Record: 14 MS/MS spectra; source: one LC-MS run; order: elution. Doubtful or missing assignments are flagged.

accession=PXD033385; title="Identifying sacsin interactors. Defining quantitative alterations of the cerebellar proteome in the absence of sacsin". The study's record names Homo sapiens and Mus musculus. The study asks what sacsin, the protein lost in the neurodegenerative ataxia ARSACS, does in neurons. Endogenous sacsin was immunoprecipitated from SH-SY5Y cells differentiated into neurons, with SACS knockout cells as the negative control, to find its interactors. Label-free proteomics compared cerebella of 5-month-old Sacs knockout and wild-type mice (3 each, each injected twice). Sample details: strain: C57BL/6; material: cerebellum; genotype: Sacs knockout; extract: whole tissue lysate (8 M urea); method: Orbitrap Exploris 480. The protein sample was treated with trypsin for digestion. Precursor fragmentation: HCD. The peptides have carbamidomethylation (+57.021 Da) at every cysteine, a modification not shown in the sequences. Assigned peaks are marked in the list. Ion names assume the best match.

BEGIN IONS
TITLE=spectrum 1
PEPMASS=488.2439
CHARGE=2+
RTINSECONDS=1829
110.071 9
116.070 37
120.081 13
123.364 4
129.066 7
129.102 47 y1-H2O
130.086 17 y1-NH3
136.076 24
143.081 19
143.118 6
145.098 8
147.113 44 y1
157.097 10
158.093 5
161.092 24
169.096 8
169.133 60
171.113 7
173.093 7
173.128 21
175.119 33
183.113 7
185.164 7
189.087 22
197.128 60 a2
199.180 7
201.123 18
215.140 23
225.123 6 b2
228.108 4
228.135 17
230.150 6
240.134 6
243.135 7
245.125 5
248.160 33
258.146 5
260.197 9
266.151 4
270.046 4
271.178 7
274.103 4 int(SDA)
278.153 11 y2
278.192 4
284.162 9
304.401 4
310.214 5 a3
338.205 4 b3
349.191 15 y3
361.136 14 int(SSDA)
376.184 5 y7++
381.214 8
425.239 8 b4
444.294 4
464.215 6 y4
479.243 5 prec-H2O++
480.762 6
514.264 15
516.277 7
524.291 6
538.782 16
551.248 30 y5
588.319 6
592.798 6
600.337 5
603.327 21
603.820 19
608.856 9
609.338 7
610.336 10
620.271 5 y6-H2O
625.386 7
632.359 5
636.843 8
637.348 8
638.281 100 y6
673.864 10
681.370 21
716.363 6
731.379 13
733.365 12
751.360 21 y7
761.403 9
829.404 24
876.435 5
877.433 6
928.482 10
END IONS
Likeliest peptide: [Glu->pyro-Glu]-ELLSSDAMK [75%]; alternatively another sequence or form [25%]

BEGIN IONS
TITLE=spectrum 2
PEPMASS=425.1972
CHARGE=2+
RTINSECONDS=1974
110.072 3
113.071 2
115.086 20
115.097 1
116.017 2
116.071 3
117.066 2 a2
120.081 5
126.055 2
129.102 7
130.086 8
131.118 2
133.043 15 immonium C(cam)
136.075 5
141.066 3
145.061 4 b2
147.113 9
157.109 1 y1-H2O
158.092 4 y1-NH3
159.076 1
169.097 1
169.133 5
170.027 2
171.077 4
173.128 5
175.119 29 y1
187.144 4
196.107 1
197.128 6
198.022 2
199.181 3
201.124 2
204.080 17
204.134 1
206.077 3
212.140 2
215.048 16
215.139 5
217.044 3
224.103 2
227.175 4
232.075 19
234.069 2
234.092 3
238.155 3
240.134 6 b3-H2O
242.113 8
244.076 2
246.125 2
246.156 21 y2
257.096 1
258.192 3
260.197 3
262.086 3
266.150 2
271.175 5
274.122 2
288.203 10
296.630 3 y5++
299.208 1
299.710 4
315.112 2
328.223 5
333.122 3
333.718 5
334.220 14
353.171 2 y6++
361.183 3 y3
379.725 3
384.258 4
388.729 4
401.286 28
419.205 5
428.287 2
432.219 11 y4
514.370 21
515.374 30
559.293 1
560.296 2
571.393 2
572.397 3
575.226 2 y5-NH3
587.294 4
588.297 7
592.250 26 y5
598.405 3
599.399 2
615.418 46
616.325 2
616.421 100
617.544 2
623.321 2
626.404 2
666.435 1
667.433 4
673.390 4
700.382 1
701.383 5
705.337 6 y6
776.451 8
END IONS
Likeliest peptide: GSLCADAR [99%]
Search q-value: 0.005

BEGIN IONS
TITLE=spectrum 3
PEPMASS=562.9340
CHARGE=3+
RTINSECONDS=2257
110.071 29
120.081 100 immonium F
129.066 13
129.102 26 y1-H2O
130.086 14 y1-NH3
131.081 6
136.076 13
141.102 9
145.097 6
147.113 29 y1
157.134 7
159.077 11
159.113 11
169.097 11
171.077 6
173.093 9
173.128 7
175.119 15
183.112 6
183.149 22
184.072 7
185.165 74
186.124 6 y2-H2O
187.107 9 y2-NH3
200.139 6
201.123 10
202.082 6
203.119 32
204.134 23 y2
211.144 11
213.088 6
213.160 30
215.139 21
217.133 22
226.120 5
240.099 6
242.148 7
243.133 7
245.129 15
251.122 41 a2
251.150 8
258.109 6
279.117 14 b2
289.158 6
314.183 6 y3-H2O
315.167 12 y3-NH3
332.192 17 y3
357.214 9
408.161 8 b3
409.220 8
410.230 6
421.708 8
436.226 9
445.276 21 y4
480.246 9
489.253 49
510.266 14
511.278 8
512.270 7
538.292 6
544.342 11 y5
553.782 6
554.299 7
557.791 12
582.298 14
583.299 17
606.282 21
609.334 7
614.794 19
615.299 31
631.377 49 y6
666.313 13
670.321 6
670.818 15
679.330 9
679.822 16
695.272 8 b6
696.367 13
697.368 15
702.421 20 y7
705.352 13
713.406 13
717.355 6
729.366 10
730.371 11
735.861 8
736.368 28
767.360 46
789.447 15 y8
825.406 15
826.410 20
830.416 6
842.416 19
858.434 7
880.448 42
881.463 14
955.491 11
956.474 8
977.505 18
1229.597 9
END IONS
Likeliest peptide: FMETADSNSASVLQGK via the M+2 peak [99%]
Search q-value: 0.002

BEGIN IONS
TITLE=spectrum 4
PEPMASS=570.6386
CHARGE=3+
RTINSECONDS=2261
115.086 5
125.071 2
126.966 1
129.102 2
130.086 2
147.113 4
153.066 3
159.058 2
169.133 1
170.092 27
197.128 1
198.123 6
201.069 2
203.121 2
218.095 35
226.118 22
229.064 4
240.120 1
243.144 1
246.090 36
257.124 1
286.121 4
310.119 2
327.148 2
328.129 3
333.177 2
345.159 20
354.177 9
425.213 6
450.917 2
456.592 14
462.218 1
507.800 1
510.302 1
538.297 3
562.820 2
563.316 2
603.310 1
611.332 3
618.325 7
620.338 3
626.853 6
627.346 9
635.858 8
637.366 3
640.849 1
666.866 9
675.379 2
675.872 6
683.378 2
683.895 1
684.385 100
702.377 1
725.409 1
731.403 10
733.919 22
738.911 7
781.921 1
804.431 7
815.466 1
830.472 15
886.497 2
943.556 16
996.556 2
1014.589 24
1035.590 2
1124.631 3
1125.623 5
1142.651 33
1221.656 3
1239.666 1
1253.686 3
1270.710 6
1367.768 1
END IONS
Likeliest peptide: unknown

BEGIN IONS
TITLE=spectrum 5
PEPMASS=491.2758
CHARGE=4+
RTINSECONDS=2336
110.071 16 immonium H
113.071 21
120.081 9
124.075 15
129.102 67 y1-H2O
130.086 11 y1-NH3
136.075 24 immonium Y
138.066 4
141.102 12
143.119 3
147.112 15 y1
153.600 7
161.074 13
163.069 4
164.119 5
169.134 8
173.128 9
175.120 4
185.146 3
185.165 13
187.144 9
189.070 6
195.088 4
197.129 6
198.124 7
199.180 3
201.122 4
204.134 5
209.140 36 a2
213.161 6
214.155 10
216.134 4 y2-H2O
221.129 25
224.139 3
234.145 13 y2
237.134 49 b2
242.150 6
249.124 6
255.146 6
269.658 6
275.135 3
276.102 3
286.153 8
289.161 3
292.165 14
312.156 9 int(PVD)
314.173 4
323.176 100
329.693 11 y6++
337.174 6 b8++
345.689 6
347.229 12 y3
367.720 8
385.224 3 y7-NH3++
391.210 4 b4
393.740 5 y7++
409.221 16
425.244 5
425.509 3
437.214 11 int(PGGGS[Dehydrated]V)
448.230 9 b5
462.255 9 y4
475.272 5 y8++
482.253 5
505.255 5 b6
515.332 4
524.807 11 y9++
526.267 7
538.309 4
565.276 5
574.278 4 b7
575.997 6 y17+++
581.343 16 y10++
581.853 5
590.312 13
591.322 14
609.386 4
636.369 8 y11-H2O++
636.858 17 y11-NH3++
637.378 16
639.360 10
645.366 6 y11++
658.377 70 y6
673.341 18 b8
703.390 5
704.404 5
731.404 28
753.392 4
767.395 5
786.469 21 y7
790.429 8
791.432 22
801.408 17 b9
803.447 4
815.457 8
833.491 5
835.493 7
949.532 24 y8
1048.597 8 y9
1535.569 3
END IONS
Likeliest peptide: HVPGGGS[Dehydrated]VQIVYKPVDLSK [85%]; alternatively another sequence or form [15%]
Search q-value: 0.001

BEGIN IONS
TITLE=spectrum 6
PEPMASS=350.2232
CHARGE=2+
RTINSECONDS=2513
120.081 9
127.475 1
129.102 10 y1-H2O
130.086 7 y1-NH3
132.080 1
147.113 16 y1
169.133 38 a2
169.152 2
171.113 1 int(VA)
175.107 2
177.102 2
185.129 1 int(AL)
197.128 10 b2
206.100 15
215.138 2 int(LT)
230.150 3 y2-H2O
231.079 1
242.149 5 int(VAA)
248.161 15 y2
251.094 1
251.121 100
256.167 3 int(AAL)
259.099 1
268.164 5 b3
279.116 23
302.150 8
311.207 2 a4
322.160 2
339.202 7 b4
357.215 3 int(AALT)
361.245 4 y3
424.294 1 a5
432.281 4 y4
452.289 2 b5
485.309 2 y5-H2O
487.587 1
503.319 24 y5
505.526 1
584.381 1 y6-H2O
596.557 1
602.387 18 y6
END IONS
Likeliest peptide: PVAALTK [99%]
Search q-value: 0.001

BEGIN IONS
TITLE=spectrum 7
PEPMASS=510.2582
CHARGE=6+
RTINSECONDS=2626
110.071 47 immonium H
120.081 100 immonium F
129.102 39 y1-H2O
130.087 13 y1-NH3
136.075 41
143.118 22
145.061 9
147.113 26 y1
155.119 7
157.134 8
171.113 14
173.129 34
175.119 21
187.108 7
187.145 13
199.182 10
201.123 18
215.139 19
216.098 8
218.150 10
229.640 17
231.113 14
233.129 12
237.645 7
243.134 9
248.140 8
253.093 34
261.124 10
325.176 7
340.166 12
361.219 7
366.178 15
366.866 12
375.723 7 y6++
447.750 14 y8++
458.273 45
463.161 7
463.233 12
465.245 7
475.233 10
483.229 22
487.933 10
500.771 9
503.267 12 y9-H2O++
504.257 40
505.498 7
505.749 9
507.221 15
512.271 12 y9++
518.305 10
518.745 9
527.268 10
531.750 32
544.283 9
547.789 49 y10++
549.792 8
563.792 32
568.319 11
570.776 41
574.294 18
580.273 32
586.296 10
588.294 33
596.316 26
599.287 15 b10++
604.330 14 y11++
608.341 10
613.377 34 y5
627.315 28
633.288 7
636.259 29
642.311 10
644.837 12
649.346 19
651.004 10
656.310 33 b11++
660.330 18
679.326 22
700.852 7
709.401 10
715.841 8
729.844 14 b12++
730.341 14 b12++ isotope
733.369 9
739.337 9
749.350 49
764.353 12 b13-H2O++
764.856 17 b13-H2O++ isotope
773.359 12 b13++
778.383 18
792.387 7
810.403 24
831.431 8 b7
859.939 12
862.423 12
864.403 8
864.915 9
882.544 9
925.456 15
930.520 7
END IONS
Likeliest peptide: FRTPSELHNDNFSLSTIAEGSHPNVRK via the M+3 peak [90%]
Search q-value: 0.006

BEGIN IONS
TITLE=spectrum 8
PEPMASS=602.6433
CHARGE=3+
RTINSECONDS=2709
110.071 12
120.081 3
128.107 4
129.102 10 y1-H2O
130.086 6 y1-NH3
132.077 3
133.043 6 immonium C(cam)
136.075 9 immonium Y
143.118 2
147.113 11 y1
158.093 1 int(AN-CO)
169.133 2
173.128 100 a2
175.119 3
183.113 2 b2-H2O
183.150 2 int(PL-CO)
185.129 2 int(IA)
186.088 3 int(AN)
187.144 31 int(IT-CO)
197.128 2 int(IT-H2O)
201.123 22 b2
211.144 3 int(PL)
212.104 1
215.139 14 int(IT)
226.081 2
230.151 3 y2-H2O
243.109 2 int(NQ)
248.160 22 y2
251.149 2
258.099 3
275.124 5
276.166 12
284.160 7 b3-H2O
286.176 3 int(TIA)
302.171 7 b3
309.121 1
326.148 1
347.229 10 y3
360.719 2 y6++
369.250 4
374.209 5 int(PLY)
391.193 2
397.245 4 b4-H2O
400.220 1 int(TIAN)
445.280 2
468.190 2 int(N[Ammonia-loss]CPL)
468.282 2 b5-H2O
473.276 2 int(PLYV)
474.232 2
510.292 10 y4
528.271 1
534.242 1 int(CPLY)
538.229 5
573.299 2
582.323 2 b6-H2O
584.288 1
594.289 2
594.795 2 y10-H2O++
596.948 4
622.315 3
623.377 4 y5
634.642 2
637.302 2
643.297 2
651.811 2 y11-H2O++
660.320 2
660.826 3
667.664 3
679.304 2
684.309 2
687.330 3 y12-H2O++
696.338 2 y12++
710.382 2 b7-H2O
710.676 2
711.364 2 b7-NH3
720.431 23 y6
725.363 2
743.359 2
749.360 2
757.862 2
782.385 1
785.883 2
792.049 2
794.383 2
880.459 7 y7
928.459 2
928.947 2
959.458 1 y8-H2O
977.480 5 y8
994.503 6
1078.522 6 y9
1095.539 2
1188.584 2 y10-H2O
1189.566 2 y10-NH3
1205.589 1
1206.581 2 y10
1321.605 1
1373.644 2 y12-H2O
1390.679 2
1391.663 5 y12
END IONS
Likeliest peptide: SITIANQTN[Ammonia-loss]CPLYVTK [55%]; alternatively SITIANQ[Ammonia-loss]TNCPLYVTK [15%]; alternatively another sequence or form [30%]
The fragments leave the site open.

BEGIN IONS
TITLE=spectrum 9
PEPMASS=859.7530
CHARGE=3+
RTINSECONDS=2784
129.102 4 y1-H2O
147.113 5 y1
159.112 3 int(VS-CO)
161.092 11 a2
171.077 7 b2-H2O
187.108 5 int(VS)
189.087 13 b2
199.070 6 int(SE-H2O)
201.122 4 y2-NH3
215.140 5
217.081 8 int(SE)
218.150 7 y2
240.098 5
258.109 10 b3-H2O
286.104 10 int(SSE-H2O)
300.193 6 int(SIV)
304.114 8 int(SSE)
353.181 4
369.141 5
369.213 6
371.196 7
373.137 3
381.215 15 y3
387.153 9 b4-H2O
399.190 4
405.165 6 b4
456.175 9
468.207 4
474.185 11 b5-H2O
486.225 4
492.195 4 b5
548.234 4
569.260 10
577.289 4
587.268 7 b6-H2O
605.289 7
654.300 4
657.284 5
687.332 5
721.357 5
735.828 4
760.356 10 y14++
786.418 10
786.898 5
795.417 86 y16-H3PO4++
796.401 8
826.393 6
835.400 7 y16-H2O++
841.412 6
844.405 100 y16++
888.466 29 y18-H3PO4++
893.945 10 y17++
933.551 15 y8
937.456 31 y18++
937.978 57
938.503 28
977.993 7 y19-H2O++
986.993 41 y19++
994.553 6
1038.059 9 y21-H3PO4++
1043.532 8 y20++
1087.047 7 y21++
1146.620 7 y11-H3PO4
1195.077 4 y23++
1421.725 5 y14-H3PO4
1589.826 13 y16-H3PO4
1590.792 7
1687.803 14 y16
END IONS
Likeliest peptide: TSSESIVSVPASSTSGS[Phospho]PSRVIYAK [75%]; alternatively TSSESIVSVPASSTS[Phospho]GSPSRVIYAK [15%]
The fragments leave the site open.

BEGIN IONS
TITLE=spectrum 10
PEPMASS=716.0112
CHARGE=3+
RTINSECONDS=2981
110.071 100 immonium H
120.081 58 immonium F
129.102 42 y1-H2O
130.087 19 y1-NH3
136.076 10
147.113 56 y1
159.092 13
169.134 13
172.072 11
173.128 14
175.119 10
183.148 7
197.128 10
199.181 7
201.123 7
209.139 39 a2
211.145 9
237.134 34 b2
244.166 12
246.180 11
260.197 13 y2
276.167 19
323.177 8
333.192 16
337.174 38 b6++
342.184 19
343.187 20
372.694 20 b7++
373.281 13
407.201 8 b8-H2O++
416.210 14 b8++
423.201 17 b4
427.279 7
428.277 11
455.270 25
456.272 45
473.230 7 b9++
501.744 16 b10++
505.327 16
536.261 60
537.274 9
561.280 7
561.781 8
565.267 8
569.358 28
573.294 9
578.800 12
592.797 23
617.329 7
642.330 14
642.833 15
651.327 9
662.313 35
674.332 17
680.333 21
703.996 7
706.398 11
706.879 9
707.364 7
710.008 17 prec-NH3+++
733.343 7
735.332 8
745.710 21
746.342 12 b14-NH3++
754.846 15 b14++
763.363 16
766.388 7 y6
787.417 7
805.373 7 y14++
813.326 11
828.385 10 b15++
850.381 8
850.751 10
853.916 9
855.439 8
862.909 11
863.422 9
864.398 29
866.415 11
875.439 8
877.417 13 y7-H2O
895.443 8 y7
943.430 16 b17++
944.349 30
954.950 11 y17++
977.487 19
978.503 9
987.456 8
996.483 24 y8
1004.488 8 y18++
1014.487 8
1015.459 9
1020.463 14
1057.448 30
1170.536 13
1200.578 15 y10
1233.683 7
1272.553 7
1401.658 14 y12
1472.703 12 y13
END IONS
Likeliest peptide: HVADLHASNGFTEEFETLK via the M+1 peak [99%]
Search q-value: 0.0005

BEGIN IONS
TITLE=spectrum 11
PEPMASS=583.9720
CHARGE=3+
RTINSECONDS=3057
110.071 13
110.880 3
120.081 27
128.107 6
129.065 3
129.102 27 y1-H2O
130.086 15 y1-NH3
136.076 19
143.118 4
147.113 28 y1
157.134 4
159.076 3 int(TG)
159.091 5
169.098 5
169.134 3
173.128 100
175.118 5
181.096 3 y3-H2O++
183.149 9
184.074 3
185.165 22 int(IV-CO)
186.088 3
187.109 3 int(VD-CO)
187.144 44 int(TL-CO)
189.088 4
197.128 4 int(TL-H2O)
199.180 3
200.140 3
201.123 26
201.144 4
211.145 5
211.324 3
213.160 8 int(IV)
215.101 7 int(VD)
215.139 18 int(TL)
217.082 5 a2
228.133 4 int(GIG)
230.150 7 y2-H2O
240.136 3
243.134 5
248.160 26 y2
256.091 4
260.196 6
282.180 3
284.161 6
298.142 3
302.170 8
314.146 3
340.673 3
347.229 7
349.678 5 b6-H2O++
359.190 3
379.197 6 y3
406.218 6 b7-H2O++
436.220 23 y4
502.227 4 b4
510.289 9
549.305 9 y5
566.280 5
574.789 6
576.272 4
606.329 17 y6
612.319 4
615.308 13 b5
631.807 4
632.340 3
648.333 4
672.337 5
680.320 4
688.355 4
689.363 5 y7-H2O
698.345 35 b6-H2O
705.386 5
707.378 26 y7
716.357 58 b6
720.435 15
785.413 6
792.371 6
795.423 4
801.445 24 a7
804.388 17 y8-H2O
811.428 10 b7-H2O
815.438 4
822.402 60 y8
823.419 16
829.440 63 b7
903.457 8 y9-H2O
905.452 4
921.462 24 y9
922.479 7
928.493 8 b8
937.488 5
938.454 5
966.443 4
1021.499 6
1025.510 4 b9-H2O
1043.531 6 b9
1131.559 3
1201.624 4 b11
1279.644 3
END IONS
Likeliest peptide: Q[Deamidated]DRTLTIVDTGIGMTK [90%]

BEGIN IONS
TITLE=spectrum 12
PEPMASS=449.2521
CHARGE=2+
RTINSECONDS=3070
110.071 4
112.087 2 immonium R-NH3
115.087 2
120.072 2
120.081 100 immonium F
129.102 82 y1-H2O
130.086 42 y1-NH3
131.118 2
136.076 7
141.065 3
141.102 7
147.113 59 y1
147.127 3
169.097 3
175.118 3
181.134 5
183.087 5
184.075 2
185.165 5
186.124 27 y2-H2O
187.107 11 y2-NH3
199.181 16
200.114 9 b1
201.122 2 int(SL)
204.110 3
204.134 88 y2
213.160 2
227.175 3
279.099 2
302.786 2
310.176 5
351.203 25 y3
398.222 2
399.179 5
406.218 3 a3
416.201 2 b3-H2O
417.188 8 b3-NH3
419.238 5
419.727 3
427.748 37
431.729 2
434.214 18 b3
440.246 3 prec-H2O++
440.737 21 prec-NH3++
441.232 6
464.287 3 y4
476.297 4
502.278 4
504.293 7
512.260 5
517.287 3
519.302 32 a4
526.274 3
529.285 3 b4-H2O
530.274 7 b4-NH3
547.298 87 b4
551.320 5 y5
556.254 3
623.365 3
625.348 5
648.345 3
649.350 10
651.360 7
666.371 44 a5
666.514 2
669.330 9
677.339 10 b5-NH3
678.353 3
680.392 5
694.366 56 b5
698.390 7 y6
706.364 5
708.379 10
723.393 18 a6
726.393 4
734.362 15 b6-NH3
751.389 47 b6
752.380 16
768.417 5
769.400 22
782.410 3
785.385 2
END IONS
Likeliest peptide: [Carbamyl]-RFSLFGK [90%]
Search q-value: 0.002

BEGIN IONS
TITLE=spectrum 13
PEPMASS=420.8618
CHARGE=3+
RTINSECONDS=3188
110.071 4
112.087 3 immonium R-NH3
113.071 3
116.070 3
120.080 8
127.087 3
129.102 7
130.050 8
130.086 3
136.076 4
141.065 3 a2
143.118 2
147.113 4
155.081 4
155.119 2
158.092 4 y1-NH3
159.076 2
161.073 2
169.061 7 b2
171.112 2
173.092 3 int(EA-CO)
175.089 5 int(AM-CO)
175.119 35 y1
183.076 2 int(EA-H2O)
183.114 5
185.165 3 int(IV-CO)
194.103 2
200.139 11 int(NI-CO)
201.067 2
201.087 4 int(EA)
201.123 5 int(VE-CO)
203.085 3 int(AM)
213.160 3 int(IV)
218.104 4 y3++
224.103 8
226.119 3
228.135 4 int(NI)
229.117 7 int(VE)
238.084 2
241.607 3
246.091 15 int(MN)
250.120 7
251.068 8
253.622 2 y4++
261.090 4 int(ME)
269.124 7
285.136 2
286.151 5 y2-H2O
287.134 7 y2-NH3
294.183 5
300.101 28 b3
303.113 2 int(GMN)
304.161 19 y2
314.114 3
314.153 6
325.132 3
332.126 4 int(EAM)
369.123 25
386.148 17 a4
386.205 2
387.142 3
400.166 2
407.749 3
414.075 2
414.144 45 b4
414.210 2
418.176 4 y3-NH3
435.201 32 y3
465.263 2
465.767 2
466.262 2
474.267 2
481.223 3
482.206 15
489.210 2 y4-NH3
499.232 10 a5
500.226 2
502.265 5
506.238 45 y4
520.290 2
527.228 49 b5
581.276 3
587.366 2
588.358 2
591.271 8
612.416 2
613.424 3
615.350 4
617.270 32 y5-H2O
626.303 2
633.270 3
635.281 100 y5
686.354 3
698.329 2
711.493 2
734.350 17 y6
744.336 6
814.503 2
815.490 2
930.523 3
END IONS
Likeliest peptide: [Glu->pyro-Glu]-EGMNIVEAMER [75%]; alternatively another sequence or form [25%]

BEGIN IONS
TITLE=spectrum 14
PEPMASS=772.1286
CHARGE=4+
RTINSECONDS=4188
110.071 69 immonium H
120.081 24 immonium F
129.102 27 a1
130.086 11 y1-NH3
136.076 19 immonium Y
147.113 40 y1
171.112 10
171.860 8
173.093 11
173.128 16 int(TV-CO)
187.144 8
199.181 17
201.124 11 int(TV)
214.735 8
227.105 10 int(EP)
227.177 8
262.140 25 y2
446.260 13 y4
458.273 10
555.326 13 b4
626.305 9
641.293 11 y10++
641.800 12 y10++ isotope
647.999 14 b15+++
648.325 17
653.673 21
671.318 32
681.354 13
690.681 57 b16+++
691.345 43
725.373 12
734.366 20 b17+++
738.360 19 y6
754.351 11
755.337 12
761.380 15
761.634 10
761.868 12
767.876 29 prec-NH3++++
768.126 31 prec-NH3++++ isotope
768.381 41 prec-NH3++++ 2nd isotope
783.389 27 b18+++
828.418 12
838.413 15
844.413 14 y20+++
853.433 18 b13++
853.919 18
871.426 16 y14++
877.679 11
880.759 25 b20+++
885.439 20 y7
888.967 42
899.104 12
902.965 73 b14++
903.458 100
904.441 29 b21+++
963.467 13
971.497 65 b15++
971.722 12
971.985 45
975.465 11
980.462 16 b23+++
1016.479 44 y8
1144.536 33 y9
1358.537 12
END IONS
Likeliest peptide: [Carbamyl]-LRLEPFCTQRPYTVHQMFYEALDK [65%]; alternatively another sequence or form [35%]